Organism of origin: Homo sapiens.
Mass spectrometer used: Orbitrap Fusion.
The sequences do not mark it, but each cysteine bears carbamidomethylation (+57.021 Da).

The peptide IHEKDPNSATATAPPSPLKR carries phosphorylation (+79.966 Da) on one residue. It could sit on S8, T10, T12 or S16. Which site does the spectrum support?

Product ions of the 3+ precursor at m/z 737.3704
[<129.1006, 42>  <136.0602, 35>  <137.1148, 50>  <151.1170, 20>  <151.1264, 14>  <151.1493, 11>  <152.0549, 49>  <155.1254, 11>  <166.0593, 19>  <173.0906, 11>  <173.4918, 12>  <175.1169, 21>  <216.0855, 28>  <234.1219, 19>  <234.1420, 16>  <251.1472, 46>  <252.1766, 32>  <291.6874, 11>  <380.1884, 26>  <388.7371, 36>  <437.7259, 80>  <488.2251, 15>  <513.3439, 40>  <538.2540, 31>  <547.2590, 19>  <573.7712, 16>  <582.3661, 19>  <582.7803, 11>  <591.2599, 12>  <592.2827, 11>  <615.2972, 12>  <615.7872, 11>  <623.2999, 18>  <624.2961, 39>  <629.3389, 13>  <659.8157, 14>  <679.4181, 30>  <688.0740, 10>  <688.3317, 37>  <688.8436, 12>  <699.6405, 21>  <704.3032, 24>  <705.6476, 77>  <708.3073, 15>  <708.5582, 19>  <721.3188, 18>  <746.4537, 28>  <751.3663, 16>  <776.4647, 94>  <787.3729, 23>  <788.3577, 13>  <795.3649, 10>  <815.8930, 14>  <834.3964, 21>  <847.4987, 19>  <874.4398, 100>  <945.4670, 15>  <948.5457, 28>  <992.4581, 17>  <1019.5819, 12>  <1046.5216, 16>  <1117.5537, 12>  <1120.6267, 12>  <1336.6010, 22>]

The modification lies on S16, hence IHEKDPNSATATAPPS(+79.97)PLKR. Ion evidence (y7^2 at 437.7259, y7 at 874.4398 and b13 at 1336.6010) fits S16, not T12. The modification must be on S16, not on T10, to fit y7^2 at 437.7259, y7 at 874.4398 and b13 at 1336.6010. The ion evidence from y7^2 at 437.7259, y7 at 874.4398 and b13 at 1336.6010 matches a modified S16 and not a modification on S8.

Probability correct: 0.99
Labelled peaks: internal AT (173.0906) | y1 (175.1169) | b2 (251.1472) | y5-H3PO4^2 (291.6874) | b3 (380.1884) | y7-H3PO4^2 (388.7371) | y7^2 (437.7259) | b9-NH3^2 (488.2251) | y4 (513.3439) | b10-H2O^2 (538.2540) | b10^2 (547.2590) | b11-H2O^2 (573.7712) | y5-H3PO4 (582.3661) | b11^2 (582.7803) | b5 (623.2999) | b12-H2O^2 (624.2961) | b13-H2O^2 (659.8157) | y6-H3PO4 (679.4181) | y13^2 (688.8436) | y7-H3PO4 (776.4647) | b7 (834.3964) | y8-H3PO4 (847.4987) | y7 (874.4398) | y8 (945.4670) | y9-H3PO4 (948.5457) | b9 (992.4581) | y10-H3PO4 (1019.5819) | y9 (1046.5216) | y10 (1117.5537) | y11-H3PO4 (1120.6267) | b13 (1336.6010)